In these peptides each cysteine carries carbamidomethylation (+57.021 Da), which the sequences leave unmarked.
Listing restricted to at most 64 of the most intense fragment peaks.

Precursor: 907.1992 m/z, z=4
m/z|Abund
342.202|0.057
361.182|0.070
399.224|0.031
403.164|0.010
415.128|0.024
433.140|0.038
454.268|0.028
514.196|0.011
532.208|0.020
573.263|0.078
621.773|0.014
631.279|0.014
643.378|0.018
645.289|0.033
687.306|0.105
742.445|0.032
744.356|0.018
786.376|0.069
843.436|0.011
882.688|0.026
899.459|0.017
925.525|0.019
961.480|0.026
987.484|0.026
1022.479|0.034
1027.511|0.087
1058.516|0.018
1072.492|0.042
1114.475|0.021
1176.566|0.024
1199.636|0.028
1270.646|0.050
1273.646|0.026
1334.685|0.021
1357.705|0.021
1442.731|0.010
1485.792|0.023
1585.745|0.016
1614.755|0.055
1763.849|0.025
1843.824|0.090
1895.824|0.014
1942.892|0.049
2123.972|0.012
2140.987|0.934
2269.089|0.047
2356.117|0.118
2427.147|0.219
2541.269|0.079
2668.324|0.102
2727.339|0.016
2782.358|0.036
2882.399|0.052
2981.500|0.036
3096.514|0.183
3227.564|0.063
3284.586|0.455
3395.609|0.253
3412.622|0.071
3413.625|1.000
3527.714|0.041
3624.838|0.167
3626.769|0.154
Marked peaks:
- 342.202: b3
- 361.182: y3
- 399.224: b4
- 403.164: internal GMDV
- 433.140: internal EGMD
- 573.263: y5
- 645.289: b6
- 687.306: y6
- 744.356: b7
- 786.376: y7
- 843.436: b8
- 899.459: y8
- 961.480: y27^3+
- 1022.479: y19^2+
- 1027.511: y9
- 1199.636: b11
- 1334.685: y25^2+
- 1357.705: b13
- 1485.792: b14
- 1614.755: y14
- 1763.849: y33^2+
- 1843.824: y17
- 1942.892: y18
- 2123.972: y20-17
- 2140.987: y20
- 2269.089: y21
- 2356.117: y22
- 2427.147: y23
- 2668.324: y25
- 2727.339: b26
- 2882.399: y27
- 2981.500: y28
- 3096.514: y29
- 3227.564: y30
- 3284.586: y31
- 3395.609: y32-18
- 3413.625: y32
Putative peptide: VIEGMDVVDKIASKPTVGGDRDNSDQIVNPDDAR
Estimated confidence: secure, 99%
Could also be: nothing close
Formula: C150H249N45O57S
Calculated mass: 3624.7690 Da
Mass error: -0.4 ppm
Intensity explained: 82%
Cleavages seen: 23 of 33
Protein: dolichyl-phosphooligosaccharide-protein glycotransferase (NVIE_025270, A0A060HUN4)
Residues: 879-912
Species: Nitrososphaera viennensis
Measured neutral mass: 3624.768 Da
Residues whose order the peaks leave open: K10-I11, G18-D20, R21-D25, P30-D31, D32-R34

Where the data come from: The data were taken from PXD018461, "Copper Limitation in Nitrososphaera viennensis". In terms of species, the sample is from Nitrososphaera viennensis EN76. Recorded for this sample: strain: EN76; material: cells; treatment: copper limitation (TETA chelator); time: 13 days; extract: TRIzol protein extract. The digest was prepared with trypsin. For these measurements the instrument was Q Exactive Plus. Multiply charged fragments may be listed at their singly charged m/z, since the data were charge-deconvoluted.